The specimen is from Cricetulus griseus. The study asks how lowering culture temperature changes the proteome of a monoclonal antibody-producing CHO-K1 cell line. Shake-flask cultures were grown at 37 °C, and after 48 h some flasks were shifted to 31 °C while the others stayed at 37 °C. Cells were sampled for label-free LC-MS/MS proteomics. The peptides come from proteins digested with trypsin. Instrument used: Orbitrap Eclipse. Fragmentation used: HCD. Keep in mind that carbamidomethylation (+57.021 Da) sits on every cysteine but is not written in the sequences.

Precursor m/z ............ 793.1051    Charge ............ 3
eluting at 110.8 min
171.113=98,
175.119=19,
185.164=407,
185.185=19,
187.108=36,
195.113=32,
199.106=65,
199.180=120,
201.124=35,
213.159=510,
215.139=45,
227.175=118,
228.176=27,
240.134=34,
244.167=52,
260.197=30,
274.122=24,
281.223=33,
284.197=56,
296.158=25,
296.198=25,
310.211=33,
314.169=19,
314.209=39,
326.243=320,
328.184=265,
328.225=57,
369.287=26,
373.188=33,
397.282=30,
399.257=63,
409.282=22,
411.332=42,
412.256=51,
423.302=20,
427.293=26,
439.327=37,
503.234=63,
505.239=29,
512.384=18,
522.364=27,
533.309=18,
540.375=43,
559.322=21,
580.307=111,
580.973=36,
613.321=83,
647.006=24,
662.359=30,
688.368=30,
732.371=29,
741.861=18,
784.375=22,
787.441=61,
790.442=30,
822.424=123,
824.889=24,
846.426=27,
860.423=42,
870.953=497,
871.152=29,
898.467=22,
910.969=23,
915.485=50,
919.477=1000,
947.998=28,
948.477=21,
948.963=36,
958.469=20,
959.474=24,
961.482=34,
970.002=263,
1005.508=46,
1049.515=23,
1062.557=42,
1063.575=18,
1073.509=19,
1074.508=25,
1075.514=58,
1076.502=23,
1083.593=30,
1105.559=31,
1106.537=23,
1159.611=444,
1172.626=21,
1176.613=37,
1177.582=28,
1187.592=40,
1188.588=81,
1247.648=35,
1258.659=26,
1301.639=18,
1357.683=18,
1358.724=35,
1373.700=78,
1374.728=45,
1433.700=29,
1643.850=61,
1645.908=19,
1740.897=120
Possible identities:
1. VILITPPPLGEAAWEKECILK - 99%
Modified residues: only the fixed ones; Molecular formula: C111H181N25O30S; Monoisotopic mass: 2376.3127 Da; Mass error: -8.1 ppm; Matched intensity: 60%; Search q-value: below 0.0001; Observed mass: 2376.293 Da; Order taken from the database: V1-I2, P8-L9, G10-E11, C18-I19, L20-K21
Identified fragments:
| m/z | ion |
|---|---|
| 260.197 | y2 |
| 533.309 | y4 |
| 662.359 | y5 |
| 790.442 | y6 |
| 919.477 | y7 |
| 1105.559 | y8 |
| 1176.613 | y9 |
| 1247.648 | y10 |
| 1433.700 | y12 |
| 1643.850 | y14 |
| 822.424 | y14++ |
| 1740.897 | y15 |
| 870.953 | y15++ |
| 970.002 | y17++ |
| 213.159 | b2 |
| 326.243 | b3 |
| 439.327 | b4 |
| 540.375 | b5 |
| 910.969 | y16-NH3++ |
| 961.482 | y17-NH3++ |
| 522.364 | b5-H2O |
| 185.164 | a2 |
| 411.332 | a4 |
| 787.441 | precursor-NH3+++ |
| 171.113 | int(LG) |
| 195.113 | int(PP) |
| 199.106 | int(TP) |
| 199.180 | int(IL-CO) |
| 215.139 | int(IT) |
| 227.175 | int(IL) |
| 274.122 | int(CI) |
| 296.158 | int(TPP) |
| 310.211 | int(LIT-H2O) |
| 328.225 | int(LIT) |